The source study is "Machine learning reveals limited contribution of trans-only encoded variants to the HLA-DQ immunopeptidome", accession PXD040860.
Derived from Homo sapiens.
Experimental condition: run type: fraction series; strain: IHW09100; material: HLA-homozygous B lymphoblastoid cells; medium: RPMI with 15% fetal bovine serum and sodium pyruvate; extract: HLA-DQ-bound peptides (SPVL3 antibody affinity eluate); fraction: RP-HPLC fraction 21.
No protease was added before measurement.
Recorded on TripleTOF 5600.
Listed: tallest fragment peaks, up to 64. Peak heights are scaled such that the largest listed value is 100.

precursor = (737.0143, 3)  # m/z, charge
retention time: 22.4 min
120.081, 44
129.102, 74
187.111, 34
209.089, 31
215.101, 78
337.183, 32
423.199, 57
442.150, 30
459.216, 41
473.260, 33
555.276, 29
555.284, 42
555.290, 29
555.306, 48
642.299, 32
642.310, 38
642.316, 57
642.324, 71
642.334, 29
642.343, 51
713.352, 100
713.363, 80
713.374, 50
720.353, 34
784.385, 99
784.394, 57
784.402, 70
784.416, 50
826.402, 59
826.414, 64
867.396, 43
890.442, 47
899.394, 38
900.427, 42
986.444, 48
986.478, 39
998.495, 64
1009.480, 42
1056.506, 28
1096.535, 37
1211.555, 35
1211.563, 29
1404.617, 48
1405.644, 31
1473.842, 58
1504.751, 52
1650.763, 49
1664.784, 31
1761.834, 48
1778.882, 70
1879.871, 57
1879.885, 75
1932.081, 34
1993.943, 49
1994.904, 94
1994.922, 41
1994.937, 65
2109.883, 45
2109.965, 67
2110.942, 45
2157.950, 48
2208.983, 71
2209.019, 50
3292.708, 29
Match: VDDTQFVRFDSDAASPRGEP
ID confidence: very high, 99%
Chemical formula: C94H141N27O35
Error: +5.8 ppm
Cleavages seen: 12 of 19
Source protein: HLA class I histocompatibility antigen, C alpha chain (HLA-C, P10321)
Protein positions: 52-71
Taxon: Homo sapiens
Residues whose order the peaks leave open: F6-V7, R8-D10, P16-P20
Labelled peaks: 784.385 (b14++), 713.363 (y7+), 215.101 (b2+), 1879.885 (y17+), 642.324 (y6+), 1778.882 (y16+), 2109.965 (y19+), 784.394 (y8+), 2209.019 (precursor+), 1650.763 (y15+), 1761.834 (y16-NH3+), 1404.617 (y13+), 986.444 (y10+), 2110.942 (y19+ iso1), 120.081 (Imm-F), 867.396 (b16-H2O++), 1994.922 (y18+), 899.394 (y9+), 187.111 (a2+), 555.290 (y5+)